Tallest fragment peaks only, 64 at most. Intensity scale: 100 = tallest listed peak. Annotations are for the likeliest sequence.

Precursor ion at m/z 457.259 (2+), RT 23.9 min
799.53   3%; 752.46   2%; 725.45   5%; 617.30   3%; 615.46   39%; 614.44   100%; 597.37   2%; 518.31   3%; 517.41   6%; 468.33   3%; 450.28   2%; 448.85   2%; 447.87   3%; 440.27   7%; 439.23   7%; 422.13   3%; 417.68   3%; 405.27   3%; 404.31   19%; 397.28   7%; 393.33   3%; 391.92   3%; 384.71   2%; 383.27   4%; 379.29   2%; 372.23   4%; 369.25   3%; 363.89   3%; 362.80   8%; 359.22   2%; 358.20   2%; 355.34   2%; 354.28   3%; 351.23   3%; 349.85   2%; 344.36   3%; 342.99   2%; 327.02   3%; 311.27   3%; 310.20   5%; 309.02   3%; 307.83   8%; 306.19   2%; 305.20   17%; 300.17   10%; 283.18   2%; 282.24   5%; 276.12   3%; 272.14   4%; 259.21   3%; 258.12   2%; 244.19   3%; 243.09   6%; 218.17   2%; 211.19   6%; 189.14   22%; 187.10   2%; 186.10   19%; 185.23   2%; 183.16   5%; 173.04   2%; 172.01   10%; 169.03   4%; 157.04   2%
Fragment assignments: 218.17: y2 +AK; 305.20: y3 +S; 404.31: y4 +V; 517.41: y5 +I; 614.44: y6 +P; 799.53: y8 +GQ; 172.01: b3 +GGG; 300.17: b4 +Q; 397.28: b5 +P; 597.37: y6-NH3; 725.45: y7-NH3; 282.24: b4-H2O; 379.29: b5-H2O; 272.14: a4; 405.27: y4 isotope; 615.46: y6 isotope
Putative IDs:
#1 GGGQPIVSAK, high, 99%
Formula: C39H68N12O13 | Theoretical neutral mass: 912.5029 Da | Bonds covered: 7 of 9 | Neutral mass: 912.503 Da | Termini: one end was not made by the enzyme | Stretches of unproven order: A9-K10

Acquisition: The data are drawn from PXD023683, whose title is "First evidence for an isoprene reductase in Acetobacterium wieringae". Recorded for this sample: organism: enrichment culture (Acetobacterium wieringae and Comamonas sp.); material: cells; medium: H2/bicarbonate minimal medium; treatment: isoprene; time: 10 days. Protein digestion was performed with trypsin. How were the spectra acquired? On Orbitrap Fusion Lumos, using HCD. Fragment m/z values are accurate only to about 0.5.